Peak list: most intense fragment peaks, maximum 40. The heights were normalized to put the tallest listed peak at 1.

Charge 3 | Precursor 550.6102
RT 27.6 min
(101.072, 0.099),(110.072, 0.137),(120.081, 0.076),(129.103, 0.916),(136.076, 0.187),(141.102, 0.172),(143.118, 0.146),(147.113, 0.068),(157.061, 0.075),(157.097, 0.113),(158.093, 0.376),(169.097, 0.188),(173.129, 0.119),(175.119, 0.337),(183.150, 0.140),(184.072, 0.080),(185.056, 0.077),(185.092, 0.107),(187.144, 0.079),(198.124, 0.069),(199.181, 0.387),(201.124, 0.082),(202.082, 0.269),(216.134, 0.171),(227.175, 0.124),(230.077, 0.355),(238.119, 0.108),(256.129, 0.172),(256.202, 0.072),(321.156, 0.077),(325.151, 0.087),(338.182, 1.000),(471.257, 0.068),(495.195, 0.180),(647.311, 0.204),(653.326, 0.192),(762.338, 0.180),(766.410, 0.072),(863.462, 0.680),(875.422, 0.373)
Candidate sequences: {"[Carbamidomethyl]-GDSPASSKPISIDYR": "less likely, 35%", "something unlisted": "more likely than not, 65%"}
Interpreted peaks: 175.12 = y1; 338.18 = y2; 653.33 = y5; 766.41 = y6; 863.46 = y7; 230.08 = b2; 158.09 = y1-NH3; 321.16 = y2-NH3; 202.08 = a2; 141.10 = PA-CO internal; 157.10 = SP-CO internal; 169.10 = PA internal; 173.13 = IS-CO internal; 185.09 = SP internal; 198.12 = SK-H2O internal; 201.12 = IS internal; 216.13 = SK internal; 238.12 = SPA-H2O internal; 256.13 = SPA internal; 471.26 = PASSK internal; 136.08 = immonium Y

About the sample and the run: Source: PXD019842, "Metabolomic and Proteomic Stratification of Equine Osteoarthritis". This sample is of Equus caballus origin. The sample: material: synovial fluid; extract: native (no depletion). The protein sample was treated with trypsin for digestion. The instrument in this experiment was Q Exactive.